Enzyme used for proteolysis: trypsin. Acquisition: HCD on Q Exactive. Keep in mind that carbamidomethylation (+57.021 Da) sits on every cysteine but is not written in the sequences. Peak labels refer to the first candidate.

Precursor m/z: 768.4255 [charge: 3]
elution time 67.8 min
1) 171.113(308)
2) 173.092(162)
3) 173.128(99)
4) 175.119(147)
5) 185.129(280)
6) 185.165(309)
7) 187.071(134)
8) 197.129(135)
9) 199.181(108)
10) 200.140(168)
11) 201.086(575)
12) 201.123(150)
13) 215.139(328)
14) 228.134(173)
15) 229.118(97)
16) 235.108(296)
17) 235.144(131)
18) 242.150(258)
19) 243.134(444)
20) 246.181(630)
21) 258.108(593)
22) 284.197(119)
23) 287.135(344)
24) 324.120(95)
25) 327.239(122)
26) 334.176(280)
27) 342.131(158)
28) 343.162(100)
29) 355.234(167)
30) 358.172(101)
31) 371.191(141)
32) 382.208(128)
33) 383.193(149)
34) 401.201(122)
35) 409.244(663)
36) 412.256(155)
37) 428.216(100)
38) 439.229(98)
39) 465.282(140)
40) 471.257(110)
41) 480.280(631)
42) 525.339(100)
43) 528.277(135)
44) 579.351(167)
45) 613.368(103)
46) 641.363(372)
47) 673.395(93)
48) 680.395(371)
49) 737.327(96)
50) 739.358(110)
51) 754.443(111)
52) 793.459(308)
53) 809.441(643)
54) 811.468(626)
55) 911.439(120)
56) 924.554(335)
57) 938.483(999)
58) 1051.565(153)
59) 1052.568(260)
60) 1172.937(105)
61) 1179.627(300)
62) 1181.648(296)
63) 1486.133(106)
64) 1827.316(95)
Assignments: 171.113 [b2]; 173.092 [int AE-28]; 173.128 [int TV-28]; 185.129 [int IA]; 187.071 [int EG]; 201.086 [int AE]; 201.123 [int TV]; 215.139 [int LE-28]; 235.108 [int AY]; 242.150 [int GIA]; 243.134 [int LE]; 246.181 [y2]; 258.108 [int AEG]; 284.197 [b3]; 287.135 [int ASQ]; 327.239 [a4]; 334.176 [int VAY]; 355.234 [b4]; 358.172 [int ASQA]; 371.191 [int GIAE]; 401.201 [int ETVA]; 409.244 [y3]; 480.280 [y4]; 579.351 [y5]; 613.368 [a7]; 641.363 [b7]; 680.395 [y6]; 754.443 [b8]; 793.459 [b9-18]; 809.441 [y7]; 811.468 [b9]; 924.554 [b10]; 938.483 [y8]; 1051.565 [y9]; 1179.627 [y11]; 1181.648 [b13]
Peptide call: IGIASQALGIAEGALEETVAYVK (99%)
PTMs: none
Mass error: +5.5 ppm
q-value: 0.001